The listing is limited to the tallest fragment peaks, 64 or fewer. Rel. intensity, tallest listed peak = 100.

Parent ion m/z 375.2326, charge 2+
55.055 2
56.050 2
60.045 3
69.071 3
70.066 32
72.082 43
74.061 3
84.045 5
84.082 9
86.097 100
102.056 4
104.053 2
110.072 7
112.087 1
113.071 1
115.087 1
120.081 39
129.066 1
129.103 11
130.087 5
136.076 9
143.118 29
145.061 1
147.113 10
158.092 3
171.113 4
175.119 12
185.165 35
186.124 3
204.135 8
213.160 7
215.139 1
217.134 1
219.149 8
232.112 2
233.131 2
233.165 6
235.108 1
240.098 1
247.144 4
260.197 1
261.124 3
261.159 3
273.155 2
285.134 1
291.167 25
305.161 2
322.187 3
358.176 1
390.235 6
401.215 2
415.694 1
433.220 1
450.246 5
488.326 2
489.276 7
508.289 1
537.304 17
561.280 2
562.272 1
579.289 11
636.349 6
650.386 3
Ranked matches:
* VIFVSGK | 99%
Elemental formula: C36H60N8O9
Mass error: +3.1 ppm
Matched intensity: 66%
Bond coverage: 6 of 6
Neutral mass: 748.451 Da
Matched peaks:
86.10	imm(L/I)
72.08	imm(V)
120.08	imm(F)
185.17	a2
291.17	y3
537.30	y5
129.10	y1-H2O
147.11	y1
84.08	imm(K-NH3)
204.14	y2
219.15	FV-CO internal
213.16	b2
233.17	IF-CO internal
390.24	y4
130.09	y1-NH3
247.14	FV internal
261.16	IF internal
650.39	y6
186.12	y2-H2O
60.05	imm(S)
273.16	y3-H2O
145.06	SG internal

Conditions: The proteins underwent trypsin digestion. Method used for fragmentation: HCD.